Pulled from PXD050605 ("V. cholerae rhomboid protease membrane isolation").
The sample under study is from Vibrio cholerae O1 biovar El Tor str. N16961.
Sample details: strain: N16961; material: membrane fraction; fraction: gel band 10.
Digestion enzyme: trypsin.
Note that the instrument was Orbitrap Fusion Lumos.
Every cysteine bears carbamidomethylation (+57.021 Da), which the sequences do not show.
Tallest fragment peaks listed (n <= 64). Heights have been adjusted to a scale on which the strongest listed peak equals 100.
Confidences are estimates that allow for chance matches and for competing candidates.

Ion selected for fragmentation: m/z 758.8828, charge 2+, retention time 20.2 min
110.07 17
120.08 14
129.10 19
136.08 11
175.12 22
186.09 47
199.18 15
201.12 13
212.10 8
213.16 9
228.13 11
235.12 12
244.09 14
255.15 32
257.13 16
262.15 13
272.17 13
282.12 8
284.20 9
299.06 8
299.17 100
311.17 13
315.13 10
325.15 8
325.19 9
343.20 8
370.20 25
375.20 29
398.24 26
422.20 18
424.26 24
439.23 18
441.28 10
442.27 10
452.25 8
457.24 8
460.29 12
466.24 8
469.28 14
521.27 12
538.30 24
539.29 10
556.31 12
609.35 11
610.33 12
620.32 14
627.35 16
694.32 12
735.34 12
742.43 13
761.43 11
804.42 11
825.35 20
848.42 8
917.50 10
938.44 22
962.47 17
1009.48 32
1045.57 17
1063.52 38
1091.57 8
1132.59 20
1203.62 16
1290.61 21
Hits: {"ILSGHALMFENER": "confident, 99%"}
PTMs: none | Formula: C66H105N19O20S | Precursor error: +0.4 ppm | Share of listed intensity explained: 16% | Cleavages seen: 6 of 12 | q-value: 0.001
Fragment annotation:
175.12,y1
694.32,y5
825.35,y6
938.44,y7
1009.48,y8
1290.61,y11
199.18,a2
110.07,imm H
120.08,imm F